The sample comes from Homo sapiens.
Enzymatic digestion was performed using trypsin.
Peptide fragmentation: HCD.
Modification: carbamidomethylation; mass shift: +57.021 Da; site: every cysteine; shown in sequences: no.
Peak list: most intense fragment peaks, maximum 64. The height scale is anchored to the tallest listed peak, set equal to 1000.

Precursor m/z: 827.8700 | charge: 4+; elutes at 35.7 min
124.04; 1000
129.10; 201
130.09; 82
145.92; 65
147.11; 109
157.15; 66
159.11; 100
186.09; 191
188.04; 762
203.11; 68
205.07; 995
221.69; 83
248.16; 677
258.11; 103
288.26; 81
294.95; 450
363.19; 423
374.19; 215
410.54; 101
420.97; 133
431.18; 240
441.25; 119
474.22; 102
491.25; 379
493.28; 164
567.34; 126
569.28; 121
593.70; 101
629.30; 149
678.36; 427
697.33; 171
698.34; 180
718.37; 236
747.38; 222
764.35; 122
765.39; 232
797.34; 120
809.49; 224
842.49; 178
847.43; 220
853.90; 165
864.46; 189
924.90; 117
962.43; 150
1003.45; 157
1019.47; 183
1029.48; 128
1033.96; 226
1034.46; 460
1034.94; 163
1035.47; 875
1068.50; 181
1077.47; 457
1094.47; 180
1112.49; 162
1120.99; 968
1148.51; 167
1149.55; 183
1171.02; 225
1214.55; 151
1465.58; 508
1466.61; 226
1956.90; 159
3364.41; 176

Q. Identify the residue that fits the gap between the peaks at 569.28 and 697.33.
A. Measured gap 128.05 versus residue mass 128.06: a match to glutamine (Q).

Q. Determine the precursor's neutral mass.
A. The value is 3307.451 Da, the product of (m/z − 1.00728) and 4.

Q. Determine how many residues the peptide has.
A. Its length is 32 residues.

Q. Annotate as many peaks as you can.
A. y1 +K = 147.11, y2 +T = 248.16, y3 +D = 363.19, y4 +Q = 491.25, y6 +NL = 718.37, y7 +E = 847.43, y8 +D = 962.43, y9 +G = 1019.47, y10 +E = 1148.51, y13 +SDD = 1465.58, y14²⁺ +K = 797.34, y15²⁺ +I = 853.90, y19²⁺ = 1033.96, y20²⁺ +S = 1077.47, y21²⁺ +S = 1120.99, y30³⁺ = 1035.47, b2 +GM(ox) = 205.07, b6 = 569.28, b7 +Q = 697.33, b11 = 1068.50, y1-H2O = 129.10, y1-NH3 = 130.09, y4-NH3 = 474.22, y21-NH3²⁺ = 1112.49, int QG = 186.09, int PPGLQ = 493.28, y19²⁺ M+1 = 1034.46

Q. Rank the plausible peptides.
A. GM(ox)PPGLQGQSVSSGSSEIKSDDEGDENLQDTK (prob. 0.90)

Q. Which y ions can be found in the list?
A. y1, y2, y3, y4, y6, y7, y8, y9, y10, y13, y14, y15, y19, y20, y21 and y30.

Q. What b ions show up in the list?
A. b2, b6, b7 and b11.

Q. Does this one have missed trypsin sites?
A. Missed cleavages: 1; C-terminal to K19.